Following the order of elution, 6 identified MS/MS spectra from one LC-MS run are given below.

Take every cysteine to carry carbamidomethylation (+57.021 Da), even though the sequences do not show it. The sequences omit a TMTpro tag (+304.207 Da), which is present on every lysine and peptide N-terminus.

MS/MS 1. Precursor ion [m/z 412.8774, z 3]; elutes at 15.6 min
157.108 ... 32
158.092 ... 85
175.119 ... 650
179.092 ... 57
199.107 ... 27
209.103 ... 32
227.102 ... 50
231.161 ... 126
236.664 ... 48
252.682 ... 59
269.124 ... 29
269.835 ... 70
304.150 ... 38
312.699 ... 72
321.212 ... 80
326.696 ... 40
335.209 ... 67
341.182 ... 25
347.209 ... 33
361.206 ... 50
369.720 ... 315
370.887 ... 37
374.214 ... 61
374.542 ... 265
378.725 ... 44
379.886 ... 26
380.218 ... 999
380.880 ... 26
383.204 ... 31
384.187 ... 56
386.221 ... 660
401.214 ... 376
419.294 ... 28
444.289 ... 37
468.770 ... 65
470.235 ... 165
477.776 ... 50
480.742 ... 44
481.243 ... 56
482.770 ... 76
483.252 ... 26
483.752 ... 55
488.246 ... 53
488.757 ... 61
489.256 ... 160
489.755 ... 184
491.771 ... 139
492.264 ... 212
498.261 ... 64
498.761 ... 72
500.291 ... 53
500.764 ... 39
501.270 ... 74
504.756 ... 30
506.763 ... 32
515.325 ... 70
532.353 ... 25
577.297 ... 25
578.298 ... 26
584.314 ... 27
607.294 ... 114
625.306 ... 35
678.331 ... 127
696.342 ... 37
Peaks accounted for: [(157.108, "y1-H2O"), (158.092, "y1-NH3"), (175.119, "y1"), (199.107, "int(PE-CO)"), (209.103, "int(AH)"), (227.102, "int(PE)"), (231.161, "b1++"), (304.150, "y5-H3PO4++"), (326.696, "b3-NH3++"), (335.209, "b3++"), (369.720, "b4-H3PO4++"), (380.218, "precursor-H3PO4+++"), (383.204, "y3-H2O"), (384.187, "y3-NH3"), (401.214, "y3"), (470.235, "y4-H3PO4"), (482.770, "b6-H3PO4++"), (515.325, "b2-NH3"), (532.353, "b2"), (607.294, "y5-H3PO4"), (678.331, "y6-H3PO4")]
Best candidate: RAHS[Phospho]PER
Est. probability: 0.98
Other contenders: none in contention
Calculated monoisotopic mass: 1235.6097 Da | Cleavages seen: 5 of 6

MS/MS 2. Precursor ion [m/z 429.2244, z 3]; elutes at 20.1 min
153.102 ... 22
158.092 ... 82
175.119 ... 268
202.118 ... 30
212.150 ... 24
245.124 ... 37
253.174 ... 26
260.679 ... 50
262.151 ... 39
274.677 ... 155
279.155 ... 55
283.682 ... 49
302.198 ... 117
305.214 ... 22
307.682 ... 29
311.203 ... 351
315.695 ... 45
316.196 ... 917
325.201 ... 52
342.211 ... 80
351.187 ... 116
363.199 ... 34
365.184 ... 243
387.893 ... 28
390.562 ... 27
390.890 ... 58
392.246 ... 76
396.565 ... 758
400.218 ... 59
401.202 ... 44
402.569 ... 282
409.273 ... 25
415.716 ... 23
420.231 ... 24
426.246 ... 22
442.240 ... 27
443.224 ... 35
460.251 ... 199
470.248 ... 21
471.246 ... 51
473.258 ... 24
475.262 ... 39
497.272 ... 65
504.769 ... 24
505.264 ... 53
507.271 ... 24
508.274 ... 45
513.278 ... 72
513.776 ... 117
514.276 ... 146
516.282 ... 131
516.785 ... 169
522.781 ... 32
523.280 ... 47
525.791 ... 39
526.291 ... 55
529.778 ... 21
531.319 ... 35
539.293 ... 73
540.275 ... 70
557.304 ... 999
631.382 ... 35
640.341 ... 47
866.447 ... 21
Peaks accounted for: [(158.092, "y1-NH3"), (175.119, "y1"), (245.124, "y2-NH3"), (262.151, "y2"), (274.677, "b2++"), (279.155, "y5++"), (305.214, "whole tag"), (316.196, "b3-H3PO4++"), (363.199, "y3"), (365.184, "b3++"), (392.246, "b1"), (396.565, "precursor-H3PO4+++"), (442.240, "y4-H2O"), (443.224, "y4-NH3"), (460.251, "y4"), (531.319, "b2-NH3"), (539.293, "y5-H2O"), (540.275, "y5-NH3"), (557.304, "y5"), (631.382, "b3-H3PO4"), (640.341, "y6-H3PO4")]
Best candidate: SRT[Phospho]PPTSR
Est. probability: 0.99
Other contenders: none in contention
Calculated monoisotopic mass: 1284.6512 Da | Cleavages seen: 7 of 7

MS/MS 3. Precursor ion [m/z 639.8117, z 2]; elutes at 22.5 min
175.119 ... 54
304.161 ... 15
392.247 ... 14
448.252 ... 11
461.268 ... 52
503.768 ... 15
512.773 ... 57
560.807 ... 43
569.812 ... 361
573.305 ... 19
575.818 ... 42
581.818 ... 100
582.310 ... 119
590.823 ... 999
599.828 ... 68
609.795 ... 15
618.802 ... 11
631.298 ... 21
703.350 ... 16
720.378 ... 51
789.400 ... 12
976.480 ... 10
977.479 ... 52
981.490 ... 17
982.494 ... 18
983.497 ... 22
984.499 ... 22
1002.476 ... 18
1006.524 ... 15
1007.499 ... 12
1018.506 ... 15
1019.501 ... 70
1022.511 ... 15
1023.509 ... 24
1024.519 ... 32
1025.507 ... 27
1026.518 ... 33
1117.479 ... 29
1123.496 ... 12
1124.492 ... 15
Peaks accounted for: [(175.119, "y1"), (304.161, "y2"), (392.247, "b1"), (461.268, "b2-H3PO4"), (503.768, "b6-H3PO4++"), (590.823, "precursor-H3PO4++"), (631.298, "precursor-NH3++"), (703.350, "y5-NH3"), (720.378, "y5"), (789.400, "y6-H3PO4"), (1006.524, "b6-H3PO4")]
Best candidate: SS[Phospho]PYRER
Est. probability: 0.99
Other contenders: none in contention
Calculated monoisotopic mass: 1277.6090 Da | Cleavages seen: 4 of 6

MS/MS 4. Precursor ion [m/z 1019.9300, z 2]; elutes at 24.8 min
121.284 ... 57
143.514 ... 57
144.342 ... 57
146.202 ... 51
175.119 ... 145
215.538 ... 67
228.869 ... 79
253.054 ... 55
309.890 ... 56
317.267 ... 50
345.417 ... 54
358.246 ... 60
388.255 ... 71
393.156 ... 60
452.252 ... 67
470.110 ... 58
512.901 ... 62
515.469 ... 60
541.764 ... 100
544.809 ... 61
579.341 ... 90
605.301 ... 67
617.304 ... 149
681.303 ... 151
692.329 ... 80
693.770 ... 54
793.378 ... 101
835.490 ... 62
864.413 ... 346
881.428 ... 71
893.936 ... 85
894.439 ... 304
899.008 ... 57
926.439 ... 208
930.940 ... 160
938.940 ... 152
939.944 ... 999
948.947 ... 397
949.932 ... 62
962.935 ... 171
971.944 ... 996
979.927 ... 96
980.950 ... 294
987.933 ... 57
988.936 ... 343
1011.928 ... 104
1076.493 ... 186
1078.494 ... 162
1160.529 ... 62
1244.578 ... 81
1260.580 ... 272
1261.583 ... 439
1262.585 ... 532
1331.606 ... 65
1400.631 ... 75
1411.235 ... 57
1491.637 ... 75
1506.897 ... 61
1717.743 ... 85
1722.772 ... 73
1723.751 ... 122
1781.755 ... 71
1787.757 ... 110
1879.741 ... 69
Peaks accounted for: [(175.119, "y1"), (452.252, "b1"), (605.301, "y6"), (681.303, "b3-H3PO4"), (692.329, "y7"), (793.378, "y8"), (864.413, "y9"), (987.933, "precursor-CH4SO++"), (1076.493, "y11"), (1260.580, "y13")]
Best candidate: M[Oxidation]CS[Phospho]PSPDATSGTGSQR
Est. probability: 0.90
Other contenders: none in contention
Calculated monoisotopic mass: 2037.8458 Da | Cleavages seen: 8 of 15

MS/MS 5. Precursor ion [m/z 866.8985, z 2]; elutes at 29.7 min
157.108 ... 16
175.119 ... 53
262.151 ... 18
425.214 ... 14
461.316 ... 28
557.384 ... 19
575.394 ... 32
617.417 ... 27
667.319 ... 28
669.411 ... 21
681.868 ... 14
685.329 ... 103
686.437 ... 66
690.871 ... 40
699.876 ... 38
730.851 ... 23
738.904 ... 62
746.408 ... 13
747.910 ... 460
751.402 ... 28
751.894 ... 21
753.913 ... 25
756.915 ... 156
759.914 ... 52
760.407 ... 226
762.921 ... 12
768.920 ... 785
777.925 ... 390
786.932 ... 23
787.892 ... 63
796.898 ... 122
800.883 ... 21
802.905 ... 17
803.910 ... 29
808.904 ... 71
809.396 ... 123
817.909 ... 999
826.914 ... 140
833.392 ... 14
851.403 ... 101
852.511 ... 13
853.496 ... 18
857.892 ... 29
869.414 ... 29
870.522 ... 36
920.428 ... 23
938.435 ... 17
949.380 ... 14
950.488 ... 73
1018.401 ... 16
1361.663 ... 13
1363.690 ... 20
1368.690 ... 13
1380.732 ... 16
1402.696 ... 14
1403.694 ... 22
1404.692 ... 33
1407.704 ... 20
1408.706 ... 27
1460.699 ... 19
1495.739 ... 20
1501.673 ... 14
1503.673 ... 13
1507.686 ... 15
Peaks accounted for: [(157.108, "y1-H2O"), (175.119, "y1"), (262.151, "y2"), (425.214, "y3"), (461.316, "b1"), (617.417, "b2"), (667.319, "y5-H2O"), (685.329, "y5"), (686.437, "b3-H3PO4"), (730.851, "b9-H3PO4++"), (817.909, "precursor-H3PO4++"), (851.403, "y7-H3PO4"), (857.892, "precursor-H2O++"), (949.380, "y7"), (950.488, "b5-H3PO4"), (1018.401, "y8-H3PO4"), (1460.699, "b9-H3PO4")]
Best candidate: RRS[Phospho]PS[Phospho]PYYSR
Est. probability: 0.99
Other contenders: none in contention
Calculated monoisotopic mass: 1731.7820 Da | Cleavages seen: 7 of 9

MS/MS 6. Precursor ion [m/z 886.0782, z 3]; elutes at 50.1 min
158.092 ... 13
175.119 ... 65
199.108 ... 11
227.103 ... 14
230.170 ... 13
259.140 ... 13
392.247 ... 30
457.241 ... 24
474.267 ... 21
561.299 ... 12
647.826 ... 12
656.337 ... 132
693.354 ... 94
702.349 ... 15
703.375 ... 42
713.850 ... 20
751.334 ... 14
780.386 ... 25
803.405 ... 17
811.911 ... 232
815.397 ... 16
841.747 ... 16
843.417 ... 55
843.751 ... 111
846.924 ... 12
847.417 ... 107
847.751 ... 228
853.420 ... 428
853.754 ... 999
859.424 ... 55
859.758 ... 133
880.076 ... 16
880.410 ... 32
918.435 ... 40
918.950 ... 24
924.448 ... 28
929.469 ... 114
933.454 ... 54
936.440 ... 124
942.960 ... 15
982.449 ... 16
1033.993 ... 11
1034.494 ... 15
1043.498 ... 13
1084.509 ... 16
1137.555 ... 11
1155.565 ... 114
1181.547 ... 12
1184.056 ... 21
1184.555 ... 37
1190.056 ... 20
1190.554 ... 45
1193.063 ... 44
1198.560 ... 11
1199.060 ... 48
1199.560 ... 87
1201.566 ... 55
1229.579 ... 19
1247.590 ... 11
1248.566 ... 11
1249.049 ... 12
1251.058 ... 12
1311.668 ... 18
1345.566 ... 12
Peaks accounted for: [(158.092, "y1-NH3"), (175.119, "y1"), (199.108, "int(PT)"), (227.103, "int(PE)"), (259.140, "y2-NH3"), (392.247, "b1"), (457.241, "y4-NH3"), (474.267, "y4"), (561.299, "y5"), (647.826, "y12-NH3++"), (656.337, "y12++"), (693.354, "b3"), (702.349, "b10-H3PO4++"), (703.375, "y7"), (713.850, "y13++"), (751.334, "b10++"), (780.386, "b4"), (803.405, "y15-NH3++"), (811.911, "y15++"), (815.397, "y8-NH3"), (853.420, "precursor-H3PO4+++"), (853.754, "precursor-H3PO4+++ iso1"), (880.076, "precursor-H2O+++"), (880.410, "precursor-NH3+++"), (929.469, "y9"), (933.454, "y18-H3PO4++"), (936.440, "b6-H3PO4"), (982.449, "y18++"), (1137.555, "y11-H2O"), (1155.565, "y11"), (1247.590, "b9-H3PO4"), (1311.668, "y12"), (1345.566, "b9")]
Best candidate: SWDSSS[Phospho]PVDRPEPEAASPTTR
Est. probability: 0.85
Other contenders: SWDSS[Phospho]SPVDRPEPEAASPTTR (prob. 0.15)
Calculated monoisotopic mass: 2655.2138 Da | Cleavages seen: 12 of 20

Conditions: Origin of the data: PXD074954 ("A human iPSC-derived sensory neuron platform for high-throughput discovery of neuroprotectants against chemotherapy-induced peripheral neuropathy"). Organism of origin: Homo sapiens. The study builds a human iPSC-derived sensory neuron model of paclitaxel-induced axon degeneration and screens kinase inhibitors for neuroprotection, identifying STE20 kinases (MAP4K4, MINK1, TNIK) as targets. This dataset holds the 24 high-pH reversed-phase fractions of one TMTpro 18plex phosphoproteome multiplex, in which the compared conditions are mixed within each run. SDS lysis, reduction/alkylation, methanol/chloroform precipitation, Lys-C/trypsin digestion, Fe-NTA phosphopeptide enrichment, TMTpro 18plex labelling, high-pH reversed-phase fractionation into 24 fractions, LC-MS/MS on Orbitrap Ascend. Sample details: run type: fraction series; extract: Fe-NTA phosphopeptide enrichment; fraction: 9. Digested with trypsin. The mass spectrometer used was Orbitrap Ascend, with HCD as the fragmentation method.